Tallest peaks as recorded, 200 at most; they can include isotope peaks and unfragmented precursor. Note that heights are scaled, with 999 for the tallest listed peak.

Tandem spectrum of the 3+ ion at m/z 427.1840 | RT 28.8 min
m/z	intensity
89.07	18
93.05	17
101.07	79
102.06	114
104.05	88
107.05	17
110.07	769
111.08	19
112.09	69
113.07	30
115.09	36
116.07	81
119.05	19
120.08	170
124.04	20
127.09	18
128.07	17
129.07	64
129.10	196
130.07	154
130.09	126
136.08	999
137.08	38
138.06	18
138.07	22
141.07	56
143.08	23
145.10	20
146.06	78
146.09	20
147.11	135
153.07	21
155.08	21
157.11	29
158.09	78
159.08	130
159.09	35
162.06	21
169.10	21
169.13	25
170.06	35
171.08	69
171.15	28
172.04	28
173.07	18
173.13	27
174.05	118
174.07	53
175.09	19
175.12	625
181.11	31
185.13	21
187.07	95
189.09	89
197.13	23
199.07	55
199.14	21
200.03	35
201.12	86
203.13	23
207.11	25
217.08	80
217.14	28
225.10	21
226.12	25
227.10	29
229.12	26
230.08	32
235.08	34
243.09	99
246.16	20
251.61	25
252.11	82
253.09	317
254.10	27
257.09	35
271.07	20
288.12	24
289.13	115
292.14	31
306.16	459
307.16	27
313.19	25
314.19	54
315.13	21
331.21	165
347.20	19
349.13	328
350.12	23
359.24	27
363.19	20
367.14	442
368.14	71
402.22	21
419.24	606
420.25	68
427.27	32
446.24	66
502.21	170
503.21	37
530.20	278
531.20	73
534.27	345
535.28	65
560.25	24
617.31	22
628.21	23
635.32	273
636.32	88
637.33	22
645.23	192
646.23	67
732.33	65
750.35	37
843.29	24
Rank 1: HDNYDTDLMR
Certainty: near certain
Modifications: none
Chemical formula: C52H78N16O20S
Theoretical neutral mass: 1278.5299 Da
Intensity explained: 69%
Bonds covered: 8 of 9
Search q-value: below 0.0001
Precursor neutral mass: 1278.530 Da
What each peak is: [(175.12, "y1"), (306.16, "y2"), (419.24, "y3"), (534.27, "y4"), (635.32, "y5"), (750.35, "y6"), (253.09, "b2"), (367.14, "b3"), (530.20, "b4"), (645.23, "b5"), (157.11, "y1-H2O"), (158.09, "y1-NH3"), (289.13, "y2-NH3"), (402.22, "y3-NH3"), (617.31, "y5-H2O"), (732.33, "y6-H2O"), (235.08, "b2-H2O"), (349.13, "b3-H2O"), (257.09, "b4-NH3²⁺"), (843.29, "b7-H2O"), (225.10, "a2"), (502.21, "a4"), (189.09, "int(DT-CO)"), (199.07, "int(DT-H2O)"), (201.12, "int(DL-CO)"), (217.08, "int(DT)"), (229.12, "int(DL)"), (230.08, "int(DN)"), (104.05, "Imm-M"), (110.07, "Imm-H"), (112.09, "Imm-R-NH3"), (136.08, "Imm-Y"), (111.08, "Imm-H isotope"), (137.08, "Imm-Y isotope"), (254.10, "b2 isotope"), (307.16, "y2 isotope"), (368.14, "b3 isotope"), (420.25, "y3 isotope"), (503.21, "a4 isotope"), (531.20, "b4 isotope"), (535.28, "y4 isotope"), (636.32, "y5 isotope"), (637.33, "y5 2nd isotope"), (646.23, "b5 isotope")]

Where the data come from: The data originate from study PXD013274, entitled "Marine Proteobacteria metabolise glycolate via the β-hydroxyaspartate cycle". The origin of the sample is Paracoccus denitrificans PD1222. Cleaved with trypsin. Instrument used: Q Exactive.